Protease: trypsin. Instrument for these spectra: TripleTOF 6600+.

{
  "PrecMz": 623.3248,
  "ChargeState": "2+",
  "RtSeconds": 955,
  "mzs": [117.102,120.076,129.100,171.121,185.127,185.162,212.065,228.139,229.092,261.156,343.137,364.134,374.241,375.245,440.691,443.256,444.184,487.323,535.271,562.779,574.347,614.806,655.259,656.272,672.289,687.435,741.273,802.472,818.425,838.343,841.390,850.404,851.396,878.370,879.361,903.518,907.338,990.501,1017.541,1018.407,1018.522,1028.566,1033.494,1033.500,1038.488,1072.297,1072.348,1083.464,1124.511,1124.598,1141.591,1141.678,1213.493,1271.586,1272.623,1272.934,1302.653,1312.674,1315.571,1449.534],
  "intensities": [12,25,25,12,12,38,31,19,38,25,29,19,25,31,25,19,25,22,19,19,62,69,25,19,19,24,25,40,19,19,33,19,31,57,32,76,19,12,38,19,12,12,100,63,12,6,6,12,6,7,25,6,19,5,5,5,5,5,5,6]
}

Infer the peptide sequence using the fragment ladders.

For the precursor at m/z 623.3248 in charge state 2+, the neutral mass is 1244.635 Da.

y fragments, read from the C-terminus, starting with one water and one proton (19.018):
y2 261.156: +242.138 = a mass that would fit E + L/I, or K + N
y3 374.241: +113.085 = L/I
y4 487.323: +113.082 = L/I
y5 574.347: +87.024 = S
y6 687.435: +113.088 = L/I
y7 802.472: +115.037 = D
y8 903.518: +101.046 = T
Intact peptide (MH+) less the final y ion: 342.12 = unidentified residues

b ladder, read from the N-terminal end, beginning with a proton (1.007):
b2 229.092: +228.085 = a mass that would fit M + P, or N + N
b3 343.137: +114.045 = N
b4 444.184: +101.047 = T
b6 672.289: +228.105 = a mass that would fit D + L/I, or E + V, or M + P, or N + N

Together the steps give [228.085 Da]NTDLSLL[242.138 Da], with each open stretch written as its mass. Mass does not tell L from I, so L stands for either.

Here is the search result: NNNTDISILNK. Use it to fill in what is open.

NN weighs 228.086, for the gap of 228.085.
NK weighs 242.138, for the gap of 242.138.
The whole peptide comes to 1244.636 Da, against 1244.635 measured.

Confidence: 0.99
Fragment annotation:
| m/z | ion |
|---|---|
| 212.065 | b2-NH3 |
| 229.092 | b2 |
| 261.156 | y2 |
| 343.137 | b3 |
| 374.241 | y3 |
| 443.256 | y8-H2O++ |
| 444.184 | b4 |
| 487.323 | y4 |
| 574.347 | y5 |
| 614.806 | precursor-NH3++ |
| 655.259 | b6-NH3 |
| 672.289 | b6 |
| 687.435 | y6 |
| 802.472 | y7 |
| 903.518 | y8 |
| 1017.541 | y9 |